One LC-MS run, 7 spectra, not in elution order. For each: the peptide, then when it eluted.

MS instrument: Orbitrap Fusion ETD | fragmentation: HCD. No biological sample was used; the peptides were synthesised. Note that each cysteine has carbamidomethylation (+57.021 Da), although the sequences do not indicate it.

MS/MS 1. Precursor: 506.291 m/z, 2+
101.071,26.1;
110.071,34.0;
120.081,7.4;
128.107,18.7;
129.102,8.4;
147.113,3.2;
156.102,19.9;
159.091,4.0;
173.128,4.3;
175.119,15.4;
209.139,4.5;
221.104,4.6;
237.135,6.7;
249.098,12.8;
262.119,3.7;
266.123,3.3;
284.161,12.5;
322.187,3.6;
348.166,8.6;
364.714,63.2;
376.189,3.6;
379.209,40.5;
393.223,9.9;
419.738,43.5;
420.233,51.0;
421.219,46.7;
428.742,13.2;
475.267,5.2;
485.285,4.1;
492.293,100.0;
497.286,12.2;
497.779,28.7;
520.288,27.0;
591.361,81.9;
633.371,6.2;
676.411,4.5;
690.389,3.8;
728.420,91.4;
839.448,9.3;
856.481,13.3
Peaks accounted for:
  101.071 Imm-Q
  110.071 Imm-H
  120.081 Imm-F
  128.107 a1
  156.102 b1
  175.119 y1
  209.139 internal HV-CO
  237.135 internal HV
  266.123 internal QH
  284.161 b2
  322.187 y2
  364.714 y6²⁺
  379.209 y3
  393.223 a3
  420.233 y7-NH3²⁺
  421.219 b3
  428.742 y7²⁺
  475.267 y4-NH3
  492.293 y4
  497.286 precursor-H2O²⁺
  497.779 precursor-NH3²⁺
  520.288 b4
  591.361 y5
  633.371 b5
  690.389 b6
  728.420 y6
  839.448 y7-NH3
  856.481 y7
Matches:
- [Acetyl]-LQHVLGFR (prob. 90%)
RT: 47.7 min

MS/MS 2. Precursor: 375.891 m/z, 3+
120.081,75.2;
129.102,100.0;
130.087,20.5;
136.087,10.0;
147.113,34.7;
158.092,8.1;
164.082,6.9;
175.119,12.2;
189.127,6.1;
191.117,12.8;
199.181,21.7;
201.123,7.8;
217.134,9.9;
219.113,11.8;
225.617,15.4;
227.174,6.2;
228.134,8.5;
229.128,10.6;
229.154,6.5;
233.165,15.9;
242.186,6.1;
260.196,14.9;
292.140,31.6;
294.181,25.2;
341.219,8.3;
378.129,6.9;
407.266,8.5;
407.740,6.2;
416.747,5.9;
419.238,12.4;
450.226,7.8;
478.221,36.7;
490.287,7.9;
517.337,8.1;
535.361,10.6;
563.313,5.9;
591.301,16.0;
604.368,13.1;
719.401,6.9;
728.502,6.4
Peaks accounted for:
  120.081 Imm-F
  129.102 y1-H2O
  130.087 y1-NH3
  136.087 a1
  147.113 y1
  164.082 b1
  242.186 internal IK
  292.140 b2
  294.181 y2
  407.266 y3
  407.740 b6-H2O²⁺
  416.747 b6²⁺
  450.226 a3
  478.221 b3
  535.361 y4
  563.313 a4
  591.301 b4
  719.401 b5
Matches:
- [Delta:H(2)C(2)]-HQWIKIFK (prob. 90%)
RT: 40.8 min

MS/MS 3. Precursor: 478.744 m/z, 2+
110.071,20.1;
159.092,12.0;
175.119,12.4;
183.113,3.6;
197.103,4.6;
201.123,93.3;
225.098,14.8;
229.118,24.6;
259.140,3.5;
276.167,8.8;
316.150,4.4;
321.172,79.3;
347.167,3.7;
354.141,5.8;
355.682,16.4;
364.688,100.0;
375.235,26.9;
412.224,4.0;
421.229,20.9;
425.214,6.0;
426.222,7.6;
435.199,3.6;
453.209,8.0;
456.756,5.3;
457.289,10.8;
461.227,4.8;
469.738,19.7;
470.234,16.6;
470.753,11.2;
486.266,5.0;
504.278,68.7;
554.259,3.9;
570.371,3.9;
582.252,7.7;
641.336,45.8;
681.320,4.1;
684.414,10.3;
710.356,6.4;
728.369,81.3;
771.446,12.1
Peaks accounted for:
  110.071 Imm-H
  175.119 y1
  197.103 internal SH-CO
  201.123 a2
  225.098 internal SH
  229.118 b2
  259.140 y2-NH3
  276.167 y2
  316.150 b3
  321.172 y5²⁺
  354.141 internal SHE
  355.682 y6-H2O²⁺
  364.688 y6²⁺
  375.235 y3
  412.224 y7-H2O²⁺
  421.229 y7²⁺
  425.214 a4
  435.199 b4-H2O
  453.209 b4
  469.738 precursor-H2O²⁺
  470.234 precursor-NH3²⁺
  486.266 y4-H2O
  504.278 y4
  554.259 a5
  582.252 b5
  641.336 y5
  681.320 b6
  710.356 y6-H2O
  728.369 y6
Matches:
- DLSHEVTR (prob. 99%)
RT: 18.1 min

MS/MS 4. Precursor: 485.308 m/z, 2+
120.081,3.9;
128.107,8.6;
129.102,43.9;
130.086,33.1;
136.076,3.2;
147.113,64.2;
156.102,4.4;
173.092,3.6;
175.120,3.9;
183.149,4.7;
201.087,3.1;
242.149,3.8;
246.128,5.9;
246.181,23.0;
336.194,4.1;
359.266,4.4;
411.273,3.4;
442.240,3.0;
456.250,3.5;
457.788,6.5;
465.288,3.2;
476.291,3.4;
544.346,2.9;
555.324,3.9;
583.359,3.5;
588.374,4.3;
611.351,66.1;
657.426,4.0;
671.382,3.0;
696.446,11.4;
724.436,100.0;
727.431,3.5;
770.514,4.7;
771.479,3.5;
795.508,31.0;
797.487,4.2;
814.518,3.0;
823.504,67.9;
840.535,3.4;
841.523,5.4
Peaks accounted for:
  128.107 a1
  129.102 y1-H2O
  130.086 y1-NH3
  147.113 y1
  156.102 b1
  173.092 internal AE-CO
  201.087 internal AE
  246.181 y2
  359.266 y3
  411.273 b3
  583.359 a5
  611.351 b5
  724.436 b6
  795.508 a7
  797.487 y7-NH3
  814.518 y7
  823.504 b7
Matches:
- [Acetyl]-IVRAEIVK (prob. 90%)
RT: 34.9 min

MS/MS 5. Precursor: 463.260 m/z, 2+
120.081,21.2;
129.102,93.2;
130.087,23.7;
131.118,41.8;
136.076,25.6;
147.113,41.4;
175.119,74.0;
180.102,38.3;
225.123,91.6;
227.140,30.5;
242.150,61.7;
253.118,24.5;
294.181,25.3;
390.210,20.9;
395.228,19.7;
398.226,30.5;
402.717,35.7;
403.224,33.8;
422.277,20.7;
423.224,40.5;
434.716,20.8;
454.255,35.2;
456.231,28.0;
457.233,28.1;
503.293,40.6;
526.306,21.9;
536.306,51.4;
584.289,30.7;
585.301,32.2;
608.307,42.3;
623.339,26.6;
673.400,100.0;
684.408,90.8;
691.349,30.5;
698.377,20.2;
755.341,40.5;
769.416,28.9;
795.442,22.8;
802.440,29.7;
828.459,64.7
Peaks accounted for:
  175.119 y1
  294.181 b3
  390.210 y3
  395.228 a4
  423.224 b4
  454.255 precursor-H2O²⁺
  503.293 y4
  536.306 b5
  623.339 b6
  828.459 y7
Matches:
- PVPEISQR (prob. 90%)
RT: 26.9 min

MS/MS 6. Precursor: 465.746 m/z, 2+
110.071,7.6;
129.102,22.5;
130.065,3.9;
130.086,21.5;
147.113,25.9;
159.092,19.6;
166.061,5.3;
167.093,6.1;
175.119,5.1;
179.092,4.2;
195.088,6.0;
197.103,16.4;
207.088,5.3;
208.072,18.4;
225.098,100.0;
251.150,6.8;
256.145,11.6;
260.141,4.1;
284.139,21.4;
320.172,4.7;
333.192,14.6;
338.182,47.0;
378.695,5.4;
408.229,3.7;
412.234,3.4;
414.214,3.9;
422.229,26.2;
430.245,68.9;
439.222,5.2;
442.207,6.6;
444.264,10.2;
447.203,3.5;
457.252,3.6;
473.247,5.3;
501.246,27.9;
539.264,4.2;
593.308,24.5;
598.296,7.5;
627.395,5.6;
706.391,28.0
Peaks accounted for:
  110.071 Imm-H
  129.102 y1-H2O
  130.086 y1-NH3
  147.113 y1
  159.092 Imm-W
  197.103 a2
  207.088 b2-H2O
  225.098 b2
  251.150 internal HL
  256.145 internal PW-CO
  284.139 internal PW
  320.172 b3-H2O
  333.192 y2
  338.182 b3
  412.234 y3-H2O
  414.214 internal HLY
  422.229 y6²⁺
  430.245 y3
  447.203 internal YPW
  473.247 a4
  501.246 b4
  593.308 y4
  598.296 b5
  706.391 y5
Matches:
- SHLYPWK (prob. 99%)
RT: 27.8 min

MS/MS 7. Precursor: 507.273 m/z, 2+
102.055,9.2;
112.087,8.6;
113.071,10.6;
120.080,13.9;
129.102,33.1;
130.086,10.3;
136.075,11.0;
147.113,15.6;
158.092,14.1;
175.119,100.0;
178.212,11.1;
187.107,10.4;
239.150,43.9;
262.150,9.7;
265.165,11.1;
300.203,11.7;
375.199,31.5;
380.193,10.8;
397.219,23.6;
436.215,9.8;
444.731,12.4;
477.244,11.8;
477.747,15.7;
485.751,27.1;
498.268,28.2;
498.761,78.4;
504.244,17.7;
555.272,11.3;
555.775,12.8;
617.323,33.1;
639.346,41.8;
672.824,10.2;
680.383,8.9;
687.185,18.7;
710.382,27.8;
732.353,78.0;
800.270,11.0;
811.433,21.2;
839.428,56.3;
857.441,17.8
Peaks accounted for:
  102.055 Imm-E
  112.087 Imm-R-NH3
  158.092 y1-NH3
  175.119 y1
  265.165 b2-NH3
  375.199 y3
  380.193 b3-NH3
  397.219 b3
  436.215 y7-NH3²⁺
  444.731 y7²⁺
  498.268 precursor-H2O²⁺
  498.761 precursor-NH3²⁺
  504.244 y4
  617.323 y5
  639.346 b5
  710.382 b6
  732.353 y6
  811.433 a7
  839.428 b7
Matches:
- [Delta:H(2)C(2)]-VRDLEAER (prob. 85%)
RT: 20.1 min